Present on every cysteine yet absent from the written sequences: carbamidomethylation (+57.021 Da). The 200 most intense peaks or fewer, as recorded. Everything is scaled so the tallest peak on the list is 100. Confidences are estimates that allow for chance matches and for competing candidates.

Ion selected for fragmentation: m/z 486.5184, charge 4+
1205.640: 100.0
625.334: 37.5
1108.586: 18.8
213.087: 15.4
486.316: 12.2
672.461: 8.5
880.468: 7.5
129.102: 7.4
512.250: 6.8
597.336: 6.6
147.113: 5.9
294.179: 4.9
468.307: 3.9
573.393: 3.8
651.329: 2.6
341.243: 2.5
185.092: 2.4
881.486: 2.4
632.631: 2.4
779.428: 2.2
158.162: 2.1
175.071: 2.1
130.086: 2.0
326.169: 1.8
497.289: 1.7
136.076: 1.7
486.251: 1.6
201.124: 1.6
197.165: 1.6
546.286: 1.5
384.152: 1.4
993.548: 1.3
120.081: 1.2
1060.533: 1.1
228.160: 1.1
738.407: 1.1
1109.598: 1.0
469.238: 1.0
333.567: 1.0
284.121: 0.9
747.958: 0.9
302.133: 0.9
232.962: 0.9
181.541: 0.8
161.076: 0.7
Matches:
  KYGYILPDITKDELFK [firm, 99%]
Modifications: none
Molecular formula: C93H143N19O26
Monoisotopic mass: 1942.0452 Da
Precursor mass error: -0.3 ppm
Intensity explained: 82%
Source protein: Large ribosomal subunit protein uL15m (MRPL15, Q9P015)
Protein positions: 239-254
Taxon: Homo sapiens
Neutral mass: 1942.044 Da
Stretches of unproven order: K1-Y4, D12-L14
Matched peaks:
| m/z | ion |
|---|---|
| 120.081 | immonium F |
| 129.102 | y1-H2O |
| 130.086 | y1-NH3 |
| 136.076 | immonium Y |
| 147.113 | y1 |
| 185.092 | PD-CO internal |
| 213.087 | PD internal |
| 294.179 | y2 |
| 326.169 | y5++ |
| 384.152 | YGY internal |
| 486.251 | KDEL internal |
| 497.289 | y8++ |
| 512.250 | b4 |
| 546.286 | y9-NH3++ |
| 597.336 | a5 |
| 625.334 | b5 |
| 651.329 | y5 |
| 738.407 | b6 |
| 779.428 | y6 |
| 880.468 | y7 |
| 993.548 | y8 |
| 1108.586 | y9 |
| 1109.598 | y9 isotope |
| 1205.640 | y10 |

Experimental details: The analysed material came from Homo sapiens. Sample details: strain: HEK293; material: nuclear extract; extract: biotinylated RNA oligonucleotide pull-down. Cleaved with trypsin. What were the spectra measured on? Q Exactive. These are deconvoluted peaks, so an ion of higher charge, the precursor included, can appear at its 1+ m/z.